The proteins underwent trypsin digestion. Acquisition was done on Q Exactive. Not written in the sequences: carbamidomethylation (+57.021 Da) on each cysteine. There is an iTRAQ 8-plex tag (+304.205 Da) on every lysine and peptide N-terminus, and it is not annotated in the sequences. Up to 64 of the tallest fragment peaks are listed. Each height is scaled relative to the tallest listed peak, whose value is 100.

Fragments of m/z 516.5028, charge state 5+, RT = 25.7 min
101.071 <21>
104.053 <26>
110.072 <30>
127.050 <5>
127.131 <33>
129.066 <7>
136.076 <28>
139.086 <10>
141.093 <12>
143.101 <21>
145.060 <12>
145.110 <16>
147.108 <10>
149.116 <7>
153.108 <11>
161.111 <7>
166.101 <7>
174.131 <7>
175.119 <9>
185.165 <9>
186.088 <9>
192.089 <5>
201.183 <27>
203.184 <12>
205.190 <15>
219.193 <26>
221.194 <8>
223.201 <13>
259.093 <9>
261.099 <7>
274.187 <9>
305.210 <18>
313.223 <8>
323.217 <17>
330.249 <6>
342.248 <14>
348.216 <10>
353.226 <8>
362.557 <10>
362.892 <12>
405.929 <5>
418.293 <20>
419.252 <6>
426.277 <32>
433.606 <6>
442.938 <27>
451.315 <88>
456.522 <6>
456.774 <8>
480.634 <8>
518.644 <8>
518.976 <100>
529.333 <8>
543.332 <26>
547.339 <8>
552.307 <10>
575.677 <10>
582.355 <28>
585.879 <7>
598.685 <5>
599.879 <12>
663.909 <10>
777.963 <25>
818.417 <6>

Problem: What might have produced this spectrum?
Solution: NKPHIQLDIGSGQMK (confidence 99%)

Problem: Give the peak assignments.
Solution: y1 451.315; y2 582.355; b1 419.252; b2++ 426.277; b4++ 543.332; b4+++ 362.557; b5++ 599.879; b6++ 663.909; b6+++ 442.938; b7+++ 480.634; b8++ 777.963; b8+++ 518.976; b10+++ 575.677; internal GS-H2O 127.050; internal GS 145.060; imm. Q 101.071; imm. M 104.053; imm. H 110.072; tag ion 305.210; b4+++ M+1 362.892

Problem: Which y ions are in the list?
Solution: y1 and y2.

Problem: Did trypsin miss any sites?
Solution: None.